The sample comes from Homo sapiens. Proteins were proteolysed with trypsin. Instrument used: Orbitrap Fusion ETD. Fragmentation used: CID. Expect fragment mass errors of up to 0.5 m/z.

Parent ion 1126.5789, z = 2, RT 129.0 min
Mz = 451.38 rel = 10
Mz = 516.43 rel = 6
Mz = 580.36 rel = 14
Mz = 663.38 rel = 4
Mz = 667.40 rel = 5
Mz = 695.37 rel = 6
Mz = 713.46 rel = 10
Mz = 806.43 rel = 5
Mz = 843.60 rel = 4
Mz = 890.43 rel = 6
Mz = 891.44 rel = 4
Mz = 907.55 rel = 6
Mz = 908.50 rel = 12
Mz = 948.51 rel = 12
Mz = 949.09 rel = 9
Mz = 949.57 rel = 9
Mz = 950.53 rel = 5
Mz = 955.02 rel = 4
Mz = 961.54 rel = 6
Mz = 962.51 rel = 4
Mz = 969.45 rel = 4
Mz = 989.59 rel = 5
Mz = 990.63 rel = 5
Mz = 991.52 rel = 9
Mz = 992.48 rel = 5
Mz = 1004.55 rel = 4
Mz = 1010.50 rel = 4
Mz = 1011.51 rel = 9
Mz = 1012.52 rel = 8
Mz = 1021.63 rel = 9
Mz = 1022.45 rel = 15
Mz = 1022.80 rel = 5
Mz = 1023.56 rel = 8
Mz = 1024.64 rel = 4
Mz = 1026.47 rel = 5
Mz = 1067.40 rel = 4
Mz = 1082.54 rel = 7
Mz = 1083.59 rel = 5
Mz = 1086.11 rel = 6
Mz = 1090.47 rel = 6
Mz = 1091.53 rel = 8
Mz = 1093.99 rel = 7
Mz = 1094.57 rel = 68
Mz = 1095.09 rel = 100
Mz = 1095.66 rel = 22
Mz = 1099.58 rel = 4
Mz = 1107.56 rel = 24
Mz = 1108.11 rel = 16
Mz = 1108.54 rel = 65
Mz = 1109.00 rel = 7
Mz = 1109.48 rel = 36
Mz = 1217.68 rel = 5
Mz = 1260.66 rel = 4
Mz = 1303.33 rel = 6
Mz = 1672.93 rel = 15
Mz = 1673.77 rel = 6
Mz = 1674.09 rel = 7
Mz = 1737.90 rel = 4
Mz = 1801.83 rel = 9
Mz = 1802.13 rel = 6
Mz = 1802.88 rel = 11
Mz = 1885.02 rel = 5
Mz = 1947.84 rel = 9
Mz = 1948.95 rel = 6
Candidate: [iTRAQ8plex]-M[Oxidation]GAPESGLAEYLFDK[iTRAQ8plex] (high, 90%)
Modifications: an iTRAQ 8-plex tag on the N-terminus, oxidation on M1 and an iTRAQ 8-plex tag on K15
Formula: C87[13C]14H158N22[15N]2O31S
Calculated mass: 2251.1656 Da
Error: -9.9 ppm
Backbone bonds with an ion: 6 of 14
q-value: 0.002
Protein: Ferritin heavy chain (FTH1, P02794)
Location: 159-173
Peak labels:
Mz = 451.38 rel = 10 assignment = y1+
Mz = 516.43 rel = 6 assignment = none
Mz = 580.36 rel = 14 assignment = b3+
Mz = 663.38 rel = 4 assignment = none
Mz = 667.40 rel = 5 assignment = none
Mz = 695.37 rel = 6 assignment = y3-H2O+
Mz = 713.46 rel = 10 assignment = y3+
Mz = 806.43 rel = 5 assignment = b5+
Mz = 843.60 rel = 4 assignment = none
Mz = 890.43 rel = 6 assignment = none
Mz = 891.44 rel = 4 assignment = none
Mz = 907.55 rel = 6 assignment = none
Mz = 908.50 rel = 12 assignment = none
Mz = 948.51 rel = 12 assignment = none
Mz = 949.09 rel = 9 assignment = none
Mz = 949.57 rel = 9 assignment = none
Mz = 950.53 rel = 5 assignment = b7+
Mz = 955.02 rel = 4 assignment = none
Mz = 961.54 rel = 6 assignment = none
Mz = 962.51 rel = 4 assignment = none
Mz = 969.45 rel = 4 assignment = none
Mz = 989.59 rel = 5 assignment = y5+
Mz = 990.63 rel = 5 assignment = none
Mz = 991.52 rel = 9 assignment = none
Mz = 992.48 rel = 5 assignment = none
Mz = 1004.55 rel = 4 assignment = none
Mz = 1010.50 rel = 4 assignment = none
Mz = 1011.51 rel = 9 assignment = none
Mz = 1012.52 rel = 8 assignment = none
Mz = 1021.63 rel = 9 assignment = none
Mz = 1022.45 rel = 15 assignment = none
Mz = 1022.80 rel = 5 assignment = none
Mz = 1023.56 rel = 8 assignment = none
Mz = 1024.64 rel = 4 assignment = none
Mz = 1026.47 rel = 5 assignment = none
Mz = 1067.40 rel = 4 assignment = none
Mz = 1082.54 rel = 7 assignment = none
Mz = 1083.59 rel = 5 assignment = none
Mz = 1086.11 rel = 6 assignment = none
Mz = 1090.47 rel = 6 assignment = none
Mz = 1091.53 rel = 8 assignment = none
Mz = 1093.99 rel = 7 assignment = none
Mz = 1094.57 rel = 68 assignment = none
Mz = 1095.09 rel = 100 assignment = none
Mz = 1095.66 rel = 22 assignment = none
Mz = 1099.58 rel = 4 assignment = none
Mz = 1107.56 rel = 24 assignment = none
Mz = 1108.11 rel = 16 assignment = none
Mz = 1108.54 rel = 65 assignment = none
Mz = 1109.00 rel = 7 assignment = none
Mz = 1109.48 rel = 36 assignment = none
Mz = 1217.68 rel = 5 assignment = none
Mz = 1260.66 rel = 4 assignment = none
Mz = 1303.33 rel = 6 assignment = none
Mz = 1672.93 rel = 15 assignment = y12+
Mz = 1673.77 rel = 6 assignment = y12+ isotope
Mz = 1674.09 rel = 7 assignment = none
Mz = 1737.90 rel = 4 assignment = none
Mz = 1801.83 rel = 9 assignment = b14+
Mz = 1802.13 rel = 6 assignment = none
Mz = 1802.88 rel = 11 assignment = none
Mz = 1885.02 rel = 5 assignment = none
Mz = 1947.84 rel = 9 assignment = none
Mz = 1948.95 rel = 6 assignment = none